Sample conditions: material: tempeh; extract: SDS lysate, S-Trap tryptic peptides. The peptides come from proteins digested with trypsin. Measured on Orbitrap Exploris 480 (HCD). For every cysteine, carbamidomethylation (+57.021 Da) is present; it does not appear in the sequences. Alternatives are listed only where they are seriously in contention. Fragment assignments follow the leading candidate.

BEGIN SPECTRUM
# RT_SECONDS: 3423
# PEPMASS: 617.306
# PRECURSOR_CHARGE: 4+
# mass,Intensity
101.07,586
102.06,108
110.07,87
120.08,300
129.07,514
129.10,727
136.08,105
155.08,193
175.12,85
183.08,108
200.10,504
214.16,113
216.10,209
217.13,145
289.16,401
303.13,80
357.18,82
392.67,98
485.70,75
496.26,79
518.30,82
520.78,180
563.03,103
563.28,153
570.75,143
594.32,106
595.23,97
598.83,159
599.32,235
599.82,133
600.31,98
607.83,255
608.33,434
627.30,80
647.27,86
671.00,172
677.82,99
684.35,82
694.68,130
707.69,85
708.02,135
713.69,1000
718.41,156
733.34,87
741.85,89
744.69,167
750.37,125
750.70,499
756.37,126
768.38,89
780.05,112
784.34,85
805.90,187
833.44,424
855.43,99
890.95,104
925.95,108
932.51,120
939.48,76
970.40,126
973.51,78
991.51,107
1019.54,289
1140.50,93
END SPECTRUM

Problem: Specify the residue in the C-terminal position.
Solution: Arginine, symbol R.

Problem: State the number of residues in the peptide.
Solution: Number of residues: 24.

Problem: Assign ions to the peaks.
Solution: 101.07 a2 | 102.06 immonium E | 110.07 immonium H | 129.07 b2 | 175.12 y1 | 200.10 b3 | 289.16 y2 | 392.67 y6++ | 570.75 y10++ | 627.30 y11++ | 647.27 y5 | 671.00 y18+++ | 677.82 y12++ | 694.68 y19+++ | 713.69 y20+++ | 733.34 y13-NH3++ | 741.85 y13++ | 756.37 y21+++ | 780.05 y22+++ | 784.34 y6 | 805.90 y14++ | 855.43 y15++ | 890.95 y16++ | 970.40 y8 | 1140.50 y10

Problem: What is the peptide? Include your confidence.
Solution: GAAQGATEAVKQTLGLGEHDQDNR (confidence 99%)

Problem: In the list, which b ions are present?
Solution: b2 and b3.